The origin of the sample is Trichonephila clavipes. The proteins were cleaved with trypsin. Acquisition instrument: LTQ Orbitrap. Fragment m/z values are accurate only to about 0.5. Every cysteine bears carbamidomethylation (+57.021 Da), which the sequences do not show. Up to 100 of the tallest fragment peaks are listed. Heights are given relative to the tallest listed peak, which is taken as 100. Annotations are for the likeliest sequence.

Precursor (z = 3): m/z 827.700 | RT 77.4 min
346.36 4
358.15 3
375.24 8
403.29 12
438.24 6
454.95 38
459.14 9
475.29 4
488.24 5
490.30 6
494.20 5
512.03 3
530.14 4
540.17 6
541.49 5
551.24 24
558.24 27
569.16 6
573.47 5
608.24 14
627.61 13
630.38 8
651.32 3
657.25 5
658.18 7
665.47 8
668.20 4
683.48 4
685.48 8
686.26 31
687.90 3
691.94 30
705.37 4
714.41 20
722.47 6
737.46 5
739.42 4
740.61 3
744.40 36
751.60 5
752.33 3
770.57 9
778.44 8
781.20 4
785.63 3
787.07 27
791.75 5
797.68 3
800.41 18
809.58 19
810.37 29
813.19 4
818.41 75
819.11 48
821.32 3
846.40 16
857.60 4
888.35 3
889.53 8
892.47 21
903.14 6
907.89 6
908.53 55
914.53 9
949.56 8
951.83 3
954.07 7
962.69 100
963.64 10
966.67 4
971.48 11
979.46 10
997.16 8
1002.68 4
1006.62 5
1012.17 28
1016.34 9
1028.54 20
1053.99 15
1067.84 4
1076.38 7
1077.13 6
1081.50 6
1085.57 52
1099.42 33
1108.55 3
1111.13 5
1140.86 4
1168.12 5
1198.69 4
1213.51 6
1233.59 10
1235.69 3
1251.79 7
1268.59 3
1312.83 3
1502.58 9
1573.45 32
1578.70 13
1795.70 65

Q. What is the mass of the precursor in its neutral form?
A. From (m/z − 1.00728) × 3 we get 2480.078 Da.

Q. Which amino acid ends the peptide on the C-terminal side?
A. It is lysine (K).

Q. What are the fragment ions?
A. 375.24 -> y3, 488.24 -> y4, 651.32 -> y5, 908.53 -> y7, 454.95 -> y7(2+), 979.46 -> y8, 490.30 -> y8(2+), 1108.55 -> y9, 1268.59 -> y10, 691.94 -> y11(2+), 1578.70 -> y13, 818.41 -> y14(2+), 1795.70 -> y15, 962.69 -> y16(2+), 1012.17 -> y17(2+), 1076.38 -> y18(2+), 1140.86 -> y19(2+), 459.14 -> b4, 558.24 -> b5, 686.26 -> b6, 846.40 -> b7, 1099.42 -> b10, 1213.51 -> b11, 1502.58 -> b13, 787.07 -> b14(2+), 997.16 -> b17(2+), 1053.99 -> b18(2+), 1168.12 -> b20(2+), 358.15 -> y3-NH3, 668.20 -> b6-H2O, 1081.50 -> b10-H2O, 778.44 -> b14-H2O(2+)

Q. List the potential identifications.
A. SLEEVQCGPVNCEAPCYINNK
Reliability: almost certain, 99%

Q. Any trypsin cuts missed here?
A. Zero missed sites.

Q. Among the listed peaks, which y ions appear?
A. y3, y4, y5, y7, y8, y9, y10, y11, y13, y14, y15, y16, y17, y18 and y19.

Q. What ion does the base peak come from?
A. The m/z 962.69 peak is y16(2+), meaning the last 16 residues (QCGPVNCEAPCYINNK), charge 2+.